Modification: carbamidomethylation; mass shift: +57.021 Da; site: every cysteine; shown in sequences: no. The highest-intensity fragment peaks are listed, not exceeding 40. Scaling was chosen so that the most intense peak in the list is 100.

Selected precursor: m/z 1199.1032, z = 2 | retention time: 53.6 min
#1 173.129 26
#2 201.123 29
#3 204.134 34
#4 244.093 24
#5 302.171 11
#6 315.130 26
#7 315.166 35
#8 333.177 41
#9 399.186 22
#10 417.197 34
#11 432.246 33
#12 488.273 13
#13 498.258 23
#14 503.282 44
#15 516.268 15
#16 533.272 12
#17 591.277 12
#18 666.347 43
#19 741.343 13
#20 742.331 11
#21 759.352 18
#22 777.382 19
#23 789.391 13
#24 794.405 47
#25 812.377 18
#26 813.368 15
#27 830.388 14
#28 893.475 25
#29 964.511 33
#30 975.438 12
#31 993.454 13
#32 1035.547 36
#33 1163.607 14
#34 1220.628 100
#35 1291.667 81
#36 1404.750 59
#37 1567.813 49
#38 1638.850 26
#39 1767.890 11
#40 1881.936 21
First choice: SLTDVNEAYLAGQAAVQYAVEGK [0.99]
PTMs: none
Theoretical neutral mass: 2396.1860 Da
Precursor error: +2.5 ppm
Protein match: Pyrophosphate--fructose 6-phosphate 1-phosphotransferase (pfp, A3DCA6)
Position in protein: 310-332
Taxon: Acetivibrio thermocellus
Measured neutral mass: 2396.192 Da
Cleavage: one end was not made by the enzyme
Residues whose order the peaks leave open: S1-L2, G22-K23
Annotation: 173.129: a2+ | 201.123: b2+ | 204.134: y2+ | 244.093: int(NE) | 302.171: b3+ | 315.130: int(NEA) | 315.166: y3-H2O+ | 333.177: y3+ | 399.186: b4-H2O+ | 417.197: b4+ | 432.246: y4+ | 488.273: a5+ | 498.258: b5-H2O+ | 503.282: y5+ | 516.268: b5+ | 666.347: y6+ | 741.343: b7-H2O+ | 742.331: b7-NH3+ | 759.352: b7+ | 777.382: y7-NH3+ | 794.405: y7+ | 812.377: b8-H2O+ | 813.368: b8-NH3+ | 830.388: b8+ | 893.475: y8+ | 964.511: y9+ | 975.438: b9-H2O+ | 993.454: b9+ | 1035.547: y10+ | 1163.607: y11+ | 1220.628: y12+ | 1291.667: y13+ | 1404.750: y14+ | 1567.813: y15+ | 1638.850: y16+ | 1767.890: y17+ | 1881.936: y18+

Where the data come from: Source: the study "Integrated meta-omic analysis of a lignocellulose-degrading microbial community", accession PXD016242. Recorded for this sample: organism: SEM1b microbial consortium (Ruminiclostridium thermocellum, Coprothermobacter proteolyticus, Methanothermobacter thermautotrophicus and others); material: cells from culture; medium: spruce cellulose medium; time: 38 h. Proteins were cut into peptides with trypsin. Instrument: Q Exactive (fragmentation by HCD).